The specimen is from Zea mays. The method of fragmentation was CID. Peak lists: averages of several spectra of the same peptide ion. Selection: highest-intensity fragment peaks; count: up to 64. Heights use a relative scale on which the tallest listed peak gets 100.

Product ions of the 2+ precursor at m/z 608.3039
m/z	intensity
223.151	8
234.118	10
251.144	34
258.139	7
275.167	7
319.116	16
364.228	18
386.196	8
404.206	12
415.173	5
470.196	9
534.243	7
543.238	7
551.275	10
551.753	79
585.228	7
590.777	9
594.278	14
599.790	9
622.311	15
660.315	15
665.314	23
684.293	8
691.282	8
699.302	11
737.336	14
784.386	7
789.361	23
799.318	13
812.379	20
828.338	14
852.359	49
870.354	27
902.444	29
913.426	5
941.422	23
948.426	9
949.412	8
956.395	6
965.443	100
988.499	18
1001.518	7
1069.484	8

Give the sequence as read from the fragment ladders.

The precursor's neutral mass is 1214.593 Da, given m/z 608.3039 and charge 2+.

y ladder (C-terminus first), start = water + proton (19.018):
y2 275.167: +256.149 = possibly K + Q
y3 404.206: +129.039 = E
y4 551.275: +147.069 = F
y5 622.311: +71.036 = A
y6 737.336: +115.025 = D
y7 852.359: +115.023 = D
y8 965.443: +113.084 = L/I
What remains between the final y ion and the whole peptide (MH+)? 250.16 = possibly H + L/I

b ions, from the N-terminus, starting at a proton (1.007):
b2 251.144: +250.137 = possibly H + L/I
b3 364.228: +113.084 = L/I
b5 594.278: +230.050 = a mass that would fit D + D
b6 665.314: +71.036 = A
b7 812.379: +147.065 = F
b8 941.422: +129.043 = E
b9 1069.484: +128.062 = Q
Between the last b ion and the whole peptide (MH+ - H2O): 128.11 = K

These steps get as far as [250.137 Da]LDDAFEQK, leaving the gaps open. Read L as L or I.

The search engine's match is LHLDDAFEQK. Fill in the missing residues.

The gap of 250.137 is LH, calculated 250.143.
Its calculated mass is 1214.593 Da, and the precursor gives 1214.593.

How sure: confident, 99%
Interpreted peaks: 275.167 y2 +QK, 404.206 y3 +E, 551.275 y4 +F, 622.311 y5 +A, 737.336 y6 +D, 852.359 y7 +D, 965.443 y8 +L, 551.753 y9++ +H, 251.144 b2 +LH, 364.228 b3 +L, 594.278 b5 +DD, 665.314 b6 +A, 812.379 b7 +F, 941.422 b8 +E, 1069.484 b9 +Q, 258.139 y2-NH3, 386.196 y3-H2O, 534.243 y4-NH3, 948.426 y8-NH3, 543.238 y9-NH3++, 223.151 a2, 784.386 a7, 913.426 a8, 415.173 LDDA internal